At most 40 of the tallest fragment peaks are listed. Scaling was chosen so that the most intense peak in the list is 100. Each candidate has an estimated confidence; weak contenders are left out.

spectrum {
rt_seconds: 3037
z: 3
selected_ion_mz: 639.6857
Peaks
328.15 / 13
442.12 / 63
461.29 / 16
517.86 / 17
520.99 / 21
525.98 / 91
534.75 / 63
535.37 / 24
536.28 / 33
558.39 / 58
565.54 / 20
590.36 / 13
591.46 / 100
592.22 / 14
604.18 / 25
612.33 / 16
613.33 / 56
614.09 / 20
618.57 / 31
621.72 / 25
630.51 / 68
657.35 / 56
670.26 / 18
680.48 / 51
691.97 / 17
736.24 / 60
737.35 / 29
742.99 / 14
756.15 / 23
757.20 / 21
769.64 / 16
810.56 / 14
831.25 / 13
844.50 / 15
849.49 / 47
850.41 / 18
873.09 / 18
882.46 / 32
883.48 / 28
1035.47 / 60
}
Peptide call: RKGTDVPKWISIMTER
How sure: strong
Modifications: none | Theoretical neutral mass: 1916.0302 Da | Precursor error: +2.6 ppm | Matched intensity: 57% | Backbone bonds with an ion: 6 of 15 | Stretches of unproven order: R1-D5, P7-K8, S11-I12, M13-R16
Fragment ions: b8++ 442.12, y13+++ or b9-H2O++ 525.98, b9++ 534.75, y4+ 536.28, b5+ 558.39, b10++ 591.46, b6+ 657.35, y11++ 680.48, y6+ 736.24, y6+ isotope 737.35, y7+ 849.49, y7+ isotope 850.41, b8+ 882.46, y8+ 1035.47

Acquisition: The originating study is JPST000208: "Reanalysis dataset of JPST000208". Organism(s): Homo sapiens. Proteolysis was carried out with trypsin. Instrument: LTQ Orbitrap Velos. Fragments were measured at unit resolution, so match them within 0.5 m/z.